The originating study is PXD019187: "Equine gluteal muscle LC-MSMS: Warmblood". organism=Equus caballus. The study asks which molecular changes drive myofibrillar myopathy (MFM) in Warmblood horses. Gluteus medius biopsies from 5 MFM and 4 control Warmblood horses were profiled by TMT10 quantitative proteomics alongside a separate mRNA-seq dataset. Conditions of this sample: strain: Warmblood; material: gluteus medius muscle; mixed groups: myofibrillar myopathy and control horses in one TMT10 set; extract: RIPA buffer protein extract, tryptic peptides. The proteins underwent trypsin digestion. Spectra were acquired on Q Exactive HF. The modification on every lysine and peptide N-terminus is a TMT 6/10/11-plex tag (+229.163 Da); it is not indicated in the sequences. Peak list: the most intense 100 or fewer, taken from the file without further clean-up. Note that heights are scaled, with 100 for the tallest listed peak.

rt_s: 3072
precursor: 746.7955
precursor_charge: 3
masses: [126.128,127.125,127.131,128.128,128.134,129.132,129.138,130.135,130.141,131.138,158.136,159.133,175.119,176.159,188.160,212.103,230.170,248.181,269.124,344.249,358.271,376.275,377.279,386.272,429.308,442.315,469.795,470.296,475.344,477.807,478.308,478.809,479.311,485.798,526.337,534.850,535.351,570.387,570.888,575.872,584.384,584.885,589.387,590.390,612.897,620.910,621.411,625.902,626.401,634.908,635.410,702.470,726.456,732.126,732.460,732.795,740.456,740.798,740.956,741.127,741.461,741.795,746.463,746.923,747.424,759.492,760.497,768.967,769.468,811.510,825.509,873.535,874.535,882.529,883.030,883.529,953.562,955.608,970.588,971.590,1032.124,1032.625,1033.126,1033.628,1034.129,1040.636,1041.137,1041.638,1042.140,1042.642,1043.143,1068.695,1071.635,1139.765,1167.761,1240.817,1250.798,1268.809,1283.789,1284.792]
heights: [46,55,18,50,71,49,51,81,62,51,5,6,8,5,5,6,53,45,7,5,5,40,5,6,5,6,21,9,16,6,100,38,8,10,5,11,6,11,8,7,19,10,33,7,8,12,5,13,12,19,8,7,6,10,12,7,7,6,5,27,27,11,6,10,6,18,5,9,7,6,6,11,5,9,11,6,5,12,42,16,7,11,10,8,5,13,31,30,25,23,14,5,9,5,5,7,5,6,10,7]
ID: RKPDIVTPNGLNVK 0.99
Modifications: only the fixed ones | Molecular formula: C92[13C]12H179N24[15N]3O26 | Monoisotopic mass: 2237.3828 Da | Precursor error: -8.1 ppm | Explained intensity: 77% | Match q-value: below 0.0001 | Protein: Glycogen [starch] synthase (GYS1, A0A9L0R5Z0) | Position in protein: 361-374 | Observed mass: 2237.365 Da | Stretches of unproven order: K2-D4
Fragment matches: 126.128 reporter, 127.125 reporter, 127.131 reporter, 128.128 reporter, 128.134 reporter, 129.132 reporter, 129.138 reporter, 130.135 reporter, 130.141 reporter, 131.138 reporter, 212.103 internal PN, 230.170 intact tag, 269.124 internal PNG, 376.275 y1, 377.279 y1+i, 386.272 b1, 469.795 b4-17^2, 470.296 b4-17^2+i, 475.344 y2, 478.308 b4^2, 478.809 b4^2+i, 479.311 b4^2+2i, 485.798 y7^2, 526.337 b5-17^2, 534.850 b5^2, 535.351 b5^2+i, 575.872 b6-17^2, 584.384 b6^2, 584.885 b6^2+i, 589.387 y3, 590.390 y3+i, 625.902 b7-18^2, 626.401 b7-18^2+i, 634.908 b7^2, 635.410 b7^2+i, 702.470 y4, 740.456 b9^2, 740.956 b9^2+i, 741.127 precursor-17^3, 741.461 precursor-17^3+i, 741.795 precursor-17^3+2i, 759.492 y5, 760.497 y5+i, 768.967 b10^2, 769.468 b10^2+i, 825.509 b11^2, 873.535 y6, 874.535 y6+i, 882.529 b12^2, 883.030 b12^2+i, 883.529 b12^2+2i, 953.562 y7-17, 955.608 b4, 970.588 y7, 971.590 y7+i, 1068.695 b5, 1071.635 y8, 1139.765 a6, 1167.761 b6, 1240.817 a7, 1250.798 b7-18, 1268.809 b7, 1283.789 y10, 1284.792 y10+i